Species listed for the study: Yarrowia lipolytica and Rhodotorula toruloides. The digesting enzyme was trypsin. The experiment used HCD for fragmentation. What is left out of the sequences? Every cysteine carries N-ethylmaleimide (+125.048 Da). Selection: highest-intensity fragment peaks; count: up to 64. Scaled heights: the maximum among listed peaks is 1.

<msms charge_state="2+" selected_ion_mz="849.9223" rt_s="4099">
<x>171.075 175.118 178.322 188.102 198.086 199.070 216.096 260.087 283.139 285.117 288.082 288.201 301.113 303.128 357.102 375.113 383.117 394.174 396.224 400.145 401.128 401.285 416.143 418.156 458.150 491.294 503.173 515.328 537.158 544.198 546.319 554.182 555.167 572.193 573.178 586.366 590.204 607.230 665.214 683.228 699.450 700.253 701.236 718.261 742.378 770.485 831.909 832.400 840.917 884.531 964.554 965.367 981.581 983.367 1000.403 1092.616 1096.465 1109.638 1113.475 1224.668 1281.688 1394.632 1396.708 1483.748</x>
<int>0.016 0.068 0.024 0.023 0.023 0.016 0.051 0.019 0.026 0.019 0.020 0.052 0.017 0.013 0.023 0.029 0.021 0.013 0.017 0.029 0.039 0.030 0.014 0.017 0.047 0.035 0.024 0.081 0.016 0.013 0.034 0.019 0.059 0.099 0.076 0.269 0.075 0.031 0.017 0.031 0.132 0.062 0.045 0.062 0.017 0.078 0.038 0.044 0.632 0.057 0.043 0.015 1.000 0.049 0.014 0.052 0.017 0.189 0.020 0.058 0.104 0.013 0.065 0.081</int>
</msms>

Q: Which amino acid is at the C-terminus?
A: Arginine [R].

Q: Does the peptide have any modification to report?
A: No.

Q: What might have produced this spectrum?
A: QSSDGDQPNAIANLLR 0.99

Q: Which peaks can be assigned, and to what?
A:
175.118	y1
188.102	a2
198.086	b2-H2O
199.070	b2-NH3
216.096	b2
260.087	internal SDG
283.139	internal PNA
285.117	b3-H2O
288.082	internal DGD
288.201	y2
301.113	internal GDQ
303.128	b3
375.113	internal SDGD
396.224	internal PNAI
400.145	b4-H2O
401.128	b4-NH3
401.285	y3
416.143	internal DGDQ
418.156	b4
458.150	b5-NH3
491.294	y9^2+
515.328	y4
572.193	b6-H2O
573.178	b6-NH3
586.366	y5
590.204	b6
699.450	y6
700.253	b7-H2O
701.236	b7-NH3
718.261	b7
742.378	y14^2+
770.485	y7
840.917	precursor-H2O^2+
884.531	y8
964.554	y9-NH3
981.581	y9
983.367	b10-NH3
1000.403	b10
1092.616	y10-NH3
1109.638	y10
1113.475	b11
1224.668	y11
1281.688	y12
1396.708	y13
1483.748	y14

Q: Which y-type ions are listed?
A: y1, y2, y3, y4, y5, y6, y7, y8, y9, y10, y11, y12, y13 and y14.

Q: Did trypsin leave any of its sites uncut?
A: There are none.

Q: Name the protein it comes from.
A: Uncharacterized protein (FGENESH: predicted gene_2.486, A0A0K3CE51, Rhodotorula toruloides), residues 1665 to 1680 (other genes whose proteins hold it: 1).

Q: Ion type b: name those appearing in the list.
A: b2, b3, b4, b6, b7, b10 and b11.